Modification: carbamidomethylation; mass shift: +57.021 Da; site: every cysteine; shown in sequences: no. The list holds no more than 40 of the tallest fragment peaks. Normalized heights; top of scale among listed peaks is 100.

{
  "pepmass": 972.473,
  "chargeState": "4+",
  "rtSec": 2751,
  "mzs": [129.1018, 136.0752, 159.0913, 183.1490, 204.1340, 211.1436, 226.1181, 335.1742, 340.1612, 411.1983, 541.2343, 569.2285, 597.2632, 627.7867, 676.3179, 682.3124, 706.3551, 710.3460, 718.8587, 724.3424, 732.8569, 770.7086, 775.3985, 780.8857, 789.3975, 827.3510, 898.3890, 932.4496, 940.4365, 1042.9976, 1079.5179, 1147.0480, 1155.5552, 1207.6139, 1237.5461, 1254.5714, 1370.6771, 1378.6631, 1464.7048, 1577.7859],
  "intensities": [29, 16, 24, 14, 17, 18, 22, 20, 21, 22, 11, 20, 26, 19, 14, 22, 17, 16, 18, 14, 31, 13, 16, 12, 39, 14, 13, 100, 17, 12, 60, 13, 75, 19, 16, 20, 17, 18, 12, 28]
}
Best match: GMWGHLTDKNNPLLPQNAADTELYKFPEGTNVMGK (very likely, 90%)
Modifications: none
Molecular formula: C172H264N46O53S2
Monoisotopic mass: 3885.8818 Da
Matched intensity: 89%
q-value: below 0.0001
Measured neutral mass: 3885.863 Da
Order taken from the database: G1-H5, T7-D8, K9-N11, P15-Q16, N17-L23, P27-E28, G29-V32, G34-K35
Peak labels: y1-H2O at 129.1018, immonium Y at 136.0752, immonium W at 159.0913, PL-CO internal at 183.1490, y2 at 204.1340, PL internal at 211.1436, PQ internal at 226.1181, y3 at 335.1742, PQN internal at 340.1612, PQNA internal at 411.1983, a5 at 541.2343, b5 at 569.2285, PQNAAD internal at 597.2632, b11^2+ at 627.7867, b12^2+ at 676.3179, b6 at 682.3124, y7 at 706.3551, b13-NH3^2+ at 724.3424, b13^2+ at 732.8569, y21^3+ at 770.7086, b14-NH3^2+ at 780.8857, b14^2+ at 789.3975, b8 at 898.3890, y9 at 932.4496, y19^2+ at 1042.9976, y10 at 1079.5179, y21-NH3^2+ at 1147.0480, y21^2+ at 1155.5552, y11 at 1207.6139, b11-NH3 at 1237.5461, b11 at 1254.5714, y12 at 1370.6771, b13 at 1464.7048, b14 at 1577.7859

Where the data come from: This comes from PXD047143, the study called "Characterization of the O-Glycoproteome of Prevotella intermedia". Sample origin: Prevotella intermedia ATCC 25611 = DSM 20706. The proteins were cleaved with trypsin. Measurements were performed with Orbitrap Fusion Lumos as the instrument.